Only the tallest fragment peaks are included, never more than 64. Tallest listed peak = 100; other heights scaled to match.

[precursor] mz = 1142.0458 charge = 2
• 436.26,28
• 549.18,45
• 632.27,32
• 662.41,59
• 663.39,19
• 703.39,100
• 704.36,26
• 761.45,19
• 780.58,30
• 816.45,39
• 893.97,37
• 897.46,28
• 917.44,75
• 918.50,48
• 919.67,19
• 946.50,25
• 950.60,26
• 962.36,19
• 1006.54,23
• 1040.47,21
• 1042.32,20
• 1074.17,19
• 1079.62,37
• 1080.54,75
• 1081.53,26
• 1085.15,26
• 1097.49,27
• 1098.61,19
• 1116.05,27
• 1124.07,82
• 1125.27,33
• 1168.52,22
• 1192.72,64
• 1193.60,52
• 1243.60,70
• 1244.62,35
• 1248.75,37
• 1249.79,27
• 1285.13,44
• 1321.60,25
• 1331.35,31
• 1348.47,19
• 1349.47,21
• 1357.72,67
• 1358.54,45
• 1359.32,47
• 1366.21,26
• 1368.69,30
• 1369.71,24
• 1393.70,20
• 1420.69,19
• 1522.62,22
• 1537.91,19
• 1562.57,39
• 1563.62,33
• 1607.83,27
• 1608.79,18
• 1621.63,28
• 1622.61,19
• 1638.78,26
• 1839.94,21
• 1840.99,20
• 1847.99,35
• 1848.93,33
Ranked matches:
  GGSGGGAGGSSDDQLYTIAGDIISK | probable, 90%
  NPVFSMSYNPAENAVLLC(+57.02)TR | outside chance, 5%
The evidence is split between these peptides.
Mass error: +4.7 ppm
Intensity explained: 31%
Neutral mass: 2282.077 Da
Fragment annotation for the leading candidate: {"y(6)": 632.27, "y(7)": 703.39, "y(7) iso1": 704.36, "y(8)": 816.45, "y(9)": 917.44, "y(9) iso1": 918.50, "b(13)": 962.36, "y(10)": 1080.54, "y(10) iso1": 1081.53, "y(23)++": 1085.15, "y(12)": 1321.60, "b(16)-H2O": 1348.47, "b(16)-NH3": 1349.47, "b(18)-H2O": 1562.57, "b(18)-H2O iso1": 1563.62, "y(15)": 1638.78, "y(18)": 1839.94, "y(18) iso1": 1840.99}

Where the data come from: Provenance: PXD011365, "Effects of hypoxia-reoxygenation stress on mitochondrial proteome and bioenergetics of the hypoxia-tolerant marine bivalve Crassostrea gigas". Sample source (organism): Magallana gigas. The sample: material: gill mitochondria; extract: phosphoprotein-enriched mitochondrial proteins. Proteolysis: trypsin. The fragment scans are low resolution (about ±0.5 m/z).